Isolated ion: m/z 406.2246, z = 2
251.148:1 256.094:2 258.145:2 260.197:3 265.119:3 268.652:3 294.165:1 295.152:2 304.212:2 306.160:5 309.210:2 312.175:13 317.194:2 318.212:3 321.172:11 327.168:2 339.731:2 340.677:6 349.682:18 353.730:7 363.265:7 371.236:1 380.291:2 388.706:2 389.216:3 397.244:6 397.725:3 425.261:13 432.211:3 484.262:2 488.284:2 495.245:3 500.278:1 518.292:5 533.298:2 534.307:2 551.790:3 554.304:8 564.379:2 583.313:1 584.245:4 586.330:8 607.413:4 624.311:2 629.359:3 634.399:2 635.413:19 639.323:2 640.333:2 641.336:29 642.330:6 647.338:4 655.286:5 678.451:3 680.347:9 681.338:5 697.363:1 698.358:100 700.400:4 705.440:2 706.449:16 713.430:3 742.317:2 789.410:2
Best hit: IGSELHR (99%)
Modified residues: none
Chemical formula: C34H58N12O11
Calculated mass: 810.4348 Da
Precursor mass error: -0.2 ppm
Explained intensity: 56%
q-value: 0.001
Source protein: NADH-quinone oxidoreductase subunit D (nuoD, Q1D8S7)
Location: 125-131
Protein's organism: Myxococcus xanthus
Cleavage: one end was not made by the enzyme
Peak identities: 251.148 = internal-LH; 258.145 = b3; 268.652 = y4-H2O++; 294.165 = y2-H2O; 295.152 = y2-NH3; 312.175 = y2; 321.172 = y5++; 340.677 = y6-H2O++; 349.682 = y6++; 425.261 = y3; 554.304 = y4; 624.311 = y5-NH3; 641.336 = y5; 680.347 = y6-H2O; 681.338 = y6-NH3; 698.358 = y6

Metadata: Source organism: Myxococcus xanthus. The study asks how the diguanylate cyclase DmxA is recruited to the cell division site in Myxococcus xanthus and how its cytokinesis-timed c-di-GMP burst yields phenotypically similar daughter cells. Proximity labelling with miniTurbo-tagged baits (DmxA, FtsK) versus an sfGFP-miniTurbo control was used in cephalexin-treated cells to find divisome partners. The sample was digested using trypsin. MS2 spectra: HCD, acquired on Orbitrap Exploris 480.